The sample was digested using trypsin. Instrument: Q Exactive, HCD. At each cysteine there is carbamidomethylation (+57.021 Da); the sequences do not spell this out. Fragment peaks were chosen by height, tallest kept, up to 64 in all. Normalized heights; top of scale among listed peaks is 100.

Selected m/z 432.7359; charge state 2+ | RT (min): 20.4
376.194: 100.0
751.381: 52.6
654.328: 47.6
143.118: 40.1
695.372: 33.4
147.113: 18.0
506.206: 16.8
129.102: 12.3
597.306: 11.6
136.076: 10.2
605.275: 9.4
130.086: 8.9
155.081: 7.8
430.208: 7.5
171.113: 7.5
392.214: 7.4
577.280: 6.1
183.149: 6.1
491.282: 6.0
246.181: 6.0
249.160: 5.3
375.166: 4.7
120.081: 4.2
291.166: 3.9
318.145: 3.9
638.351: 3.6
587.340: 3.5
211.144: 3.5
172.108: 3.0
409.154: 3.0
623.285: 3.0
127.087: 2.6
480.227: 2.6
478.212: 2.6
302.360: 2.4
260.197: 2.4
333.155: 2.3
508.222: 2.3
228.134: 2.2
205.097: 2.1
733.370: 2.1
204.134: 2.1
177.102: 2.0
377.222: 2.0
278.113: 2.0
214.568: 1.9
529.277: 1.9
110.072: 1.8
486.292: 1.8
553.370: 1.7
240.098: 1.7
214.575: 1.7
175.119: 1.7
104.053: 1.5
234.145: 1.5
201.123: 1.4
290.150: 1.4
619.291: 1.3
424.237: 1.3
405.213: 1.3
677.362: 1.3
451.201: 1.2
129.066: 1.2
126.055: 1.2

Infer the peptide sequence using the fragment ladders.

From precursor m/z 432.7359 and charge 2+, the neutral mass comes to 863.457 Da.

For the y series, read from the C-terminus and start from water plus a proton (19.018):
y1 147.113: +128.095 = K
y2 246.181: +99.068 = V
y3 377.222: +131.041 = M
y5 597.306: +220.084 = a gap that may be G + Y (this step gives no order)
y6 654.328: +57.022 = G
y7 751.381: +97.053 = P
Going from the last y ion to the whole peptide (MH+): 113.08 = L/I

For the b series, read from the N-terminus and start from a proton (1.007):
b2 211.144: +210.137 = a gap that may be L/I + P (this step gives no order)
b? 619.291: +408.147 = residues not identified by this step
Last b -> MH+ - H2O (whole peptide): 227.16 = a gap that may be K + V (this step gives no order)

So far the sequence reads LPG<220.084>MVK, with masses in place of the unread parts. L = Leu or Ile.

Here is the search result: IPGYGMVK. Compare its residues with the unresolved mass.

YG accounts for the 220.084 gap (calc. 220.085).
The whole peptide comes to 863.458 Da, against 863.457 measured.

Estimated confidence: 0.99
Assignments: 147.11 [y1], 246.18 [y2], 377.22 [y3], 597.31 [y5], 654.33 [y6], 751.38 [y7], 376.19 [y7²⁺], 211.14 [b2], 619.29 [b6], 129.10 [y1-H2O], 130.09 [y1-NH3], 183.15 [a2], 127.09 [internal-PG-CO], 155.08 [internal-PG], 278.11 [internal-GYG], 318.15 [internal-PGY], 375.17 [internal-PGYG], 409.15 [internal-GYGM], 451.20 [internal-YGMV], 506.21 [internal-PGYGM], 605.28 [internal-PGYGMV], 104.05 [imm M], 136.08 [imm Y]